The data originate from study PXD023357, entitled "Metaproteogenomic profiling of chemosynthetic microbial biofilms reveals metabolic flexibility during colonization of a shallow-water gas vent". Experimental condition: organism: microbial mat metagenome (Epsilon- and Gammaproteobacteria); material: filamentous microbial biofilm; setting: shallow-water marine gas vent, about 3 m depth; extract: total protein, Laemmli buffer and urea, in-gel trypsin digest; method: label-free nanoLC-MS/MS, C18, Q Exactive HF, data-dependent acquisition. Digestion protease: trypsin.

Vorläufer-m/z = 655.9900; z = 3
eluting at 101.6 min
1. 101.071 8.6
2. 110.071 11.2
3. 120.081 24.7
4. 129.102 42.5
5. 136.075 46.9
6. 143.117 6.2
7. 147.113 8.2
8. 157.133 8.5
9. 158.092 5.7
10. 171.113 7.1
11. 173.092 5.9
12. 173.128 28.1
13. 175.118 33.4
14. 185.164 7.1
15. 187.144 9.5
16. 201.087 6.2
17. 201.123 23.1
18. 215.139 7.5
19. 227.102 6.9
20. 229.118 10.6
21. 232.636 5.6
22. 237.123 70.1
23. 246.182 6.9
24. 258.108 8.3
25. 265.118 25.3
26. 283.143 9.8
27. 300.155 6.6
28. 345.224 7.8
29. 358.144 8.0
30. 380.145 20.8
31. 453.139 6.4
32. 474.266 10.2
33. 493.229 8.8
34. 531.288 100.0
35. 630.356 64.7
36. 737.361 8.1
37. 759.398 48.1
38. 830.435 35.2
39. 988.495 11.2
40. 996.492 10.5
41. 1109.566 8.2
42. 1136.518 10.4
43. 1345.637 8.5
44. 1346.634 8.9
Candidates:
- TYDLKPEMSAAEVGEAVR - confident, 99%
Error: -1.6 ppm
Matched intensity: 74%
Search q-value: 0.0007
Precursor neutral mass: 1964.948 Da
Stretches of unproven order: T1-Y2, P6-M8, S9-A10, A16-V17
Peak labels:
136.075,Y immonium
143.117,int AV-CO
158.092,y1-NH3
171.113,int AV
173.092,int AE-CO
175.118,y1
201.087,int AE
201.123,int DL-CO
227.102,int PE
229.118,int DL
237.123,a2
258.108,int GEA
265.118,b2
300.155,int AEV
345.224,y3
358.144,int PEM
380.145,b3
474.266,y4
493.229,b4
531.288,y5
630.356,y6
759.398,y7
830.435,y8
988.495,y10
1136.518,b10
1345.637,y13
1346.634,y13 13C